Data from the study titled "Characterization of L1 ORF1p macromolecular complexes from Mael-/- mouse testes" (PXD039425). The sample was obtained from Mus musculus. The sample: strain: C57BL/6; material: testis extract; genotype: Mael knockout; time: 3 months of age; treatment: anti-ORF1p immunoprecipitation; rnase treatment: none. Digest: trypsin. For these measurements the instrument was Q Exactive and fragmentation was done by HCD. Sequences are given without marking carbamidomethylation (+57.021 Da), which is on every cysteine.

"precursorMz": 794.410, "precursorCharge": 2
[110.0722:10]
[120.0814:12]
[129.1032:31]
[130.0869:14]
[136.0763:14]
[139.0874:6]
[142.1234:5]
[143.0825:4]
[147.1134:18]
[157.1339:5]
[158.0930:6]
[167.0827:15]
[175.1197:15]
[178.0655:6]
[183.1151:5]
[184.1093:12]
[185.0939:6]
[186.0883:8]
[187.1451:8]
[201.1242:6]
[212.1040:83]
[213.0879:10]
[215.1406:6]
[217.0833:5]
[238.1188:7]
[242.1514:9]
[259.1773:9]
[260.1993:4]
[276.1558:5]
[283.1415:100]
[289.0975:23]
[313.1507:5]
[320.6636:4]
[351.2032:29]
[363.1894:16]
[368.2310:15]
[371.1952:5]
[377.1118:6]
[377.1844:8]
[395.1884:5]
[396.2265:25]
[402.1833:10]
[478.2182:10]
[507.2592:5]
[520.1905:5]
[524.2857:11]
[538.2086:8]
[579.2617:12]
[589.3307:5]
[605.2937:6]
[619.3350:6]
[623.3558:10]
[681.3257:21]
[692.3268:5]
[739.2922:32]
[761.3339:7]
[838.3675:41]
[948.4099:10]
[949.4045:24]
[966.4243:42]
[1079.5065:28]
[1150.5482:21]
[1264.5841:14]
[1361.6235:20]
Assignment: LIPNAIQVCTDSEK, secure, 99%
PTMs: only the fixed ones
Chemical formula: C67H114N18O24S
Theoretical neutral mass: 1586.7974 Da
Share of listed intensity explained: 55%
Bonds covered: 12 of 13
From protein: Protein Aster-B (Gramd1b, Q80TI0)
Position in protein: 167-180
Neutral mass: 1586.805 Da
Peak identities:
[110.0722:10] none
[120.0814:12] none
[129.1032:31] y1-H2O
[130.0869:14] y1-NH3
[136.0763:14] none
[139.0874:6] none
[142.1234:5] none
[143.0825:4] none
[147.1134:18] y1
[157.1339:5] none
[158.0930:6] none
[167.0827:15] none
[175.1197:15] none
[178.0655:6] none
[183.1151:5] none
[184.1093:12] none
[185.0939:6] none
[186.0883:8] none
[187.1451:8] none
[201.1242:6] none
[212.1040:83] none
[213.0879:10] none
[215.1406:6] none
[217.0833:5] none
[238.1188:7] none
[242.1514:9] none
[259.1773:9] none
[260.1993:4] none
[276.1558:5] y2
[283.1415:100] int PNA
[289.0975:23] none
[313.1507:5] none
[320.6636:4] none
[351.2032:29] none
[363.1894:16] y3
[368.2310:15] none
[371.1952:5] none
[377.1118:6] int CTD
[377.1844:8] none
[395.1884:5] none
[396.2265:25] int IPNA
[402.1833:10] none
[478.2182:10] y4
[507.2592:5] none
[520.1905:5] none
[524.2857:11] int PNAIQ
[538.2086:8] none
[579.2617:12] y5
[589.3307:5] none
[605.2937:6] none
[619.3350:6] none
[623.3558:10] int PNAIQV
[681.3257:21] y12++
[692.3268:5] none
[739.2922:32] y6
[761.3339:7] none
[838.3675:41] y7
[948.4099:10] y8-H2O
[949.4045:24] y8-NH3
[966.4243:42] y8
[1079.5065:28] y9
[1150.5482:21] y10
[1264.5841:14] y11
[1361.6235:20] y12